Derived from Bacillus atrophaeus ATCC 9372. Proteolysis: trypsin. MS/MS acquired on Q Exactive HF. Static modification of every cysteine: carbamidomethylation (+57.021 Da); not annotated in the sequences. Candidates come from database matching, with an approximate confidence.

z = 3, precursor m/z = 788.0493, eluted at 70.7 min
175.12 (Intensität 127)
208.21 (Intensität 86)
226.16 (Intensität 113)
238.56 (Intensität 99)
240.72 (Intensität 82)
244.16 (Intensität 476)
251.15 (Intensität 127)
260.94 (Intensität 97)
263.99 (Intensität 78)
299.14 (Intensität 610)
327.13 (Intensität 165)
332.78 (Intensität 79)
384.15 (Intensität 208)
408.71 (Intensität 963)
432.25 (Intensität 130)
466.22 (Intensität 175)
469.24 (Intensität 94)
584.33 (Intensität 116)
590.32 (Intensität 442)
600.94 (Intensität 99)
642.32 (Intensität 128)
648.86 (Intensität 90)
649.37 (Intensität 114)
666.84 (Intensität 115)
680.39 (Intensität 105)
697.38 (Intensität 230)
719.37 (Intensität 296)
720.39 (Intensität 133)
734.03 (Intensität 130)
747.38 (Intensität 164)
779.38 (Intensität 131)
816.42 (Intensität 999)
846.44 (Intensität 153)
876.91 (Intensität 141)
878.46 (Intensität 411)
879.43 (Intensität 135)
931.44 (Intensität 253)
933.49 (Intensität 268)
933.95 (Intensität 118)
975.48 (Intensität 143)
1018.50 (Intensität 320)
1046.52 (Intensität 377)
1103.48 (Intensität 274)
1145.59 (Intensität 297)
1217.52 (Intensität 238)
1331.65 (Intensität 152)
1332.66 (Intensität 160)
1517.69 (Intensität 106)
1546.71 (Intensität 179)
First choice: YYGLLHVEAVNGDDPESAKER - high, 99%
Chemical formula: C103H156N28O36 | Matched intensity: 63% | Cleavages seen: 15 of 20 | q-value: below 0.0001 | Protein match: Transcription termination factor Rho (rho, A0ABM5M231)
Annotation: y1 = 175.12, y3 = 432.25, y5 = 590.32, y6 = 719.37, y7 = 816.42, y7^2+ = 408.71, y8 = 931.44, y8^2+ = 466.22, y10 = 1103.48, y11 = 1217.52, y16^2+ = 876.91, y19^2+ = 1018.50, b2 = 327.13, b3 = 384.15, b6 = 747.38, b7 = 846.44, b8 = 975.48, b9 = 1046.52, b10 = 1145.59, b14 = 1546.71, a2 = 299.14, int. LH = 251.15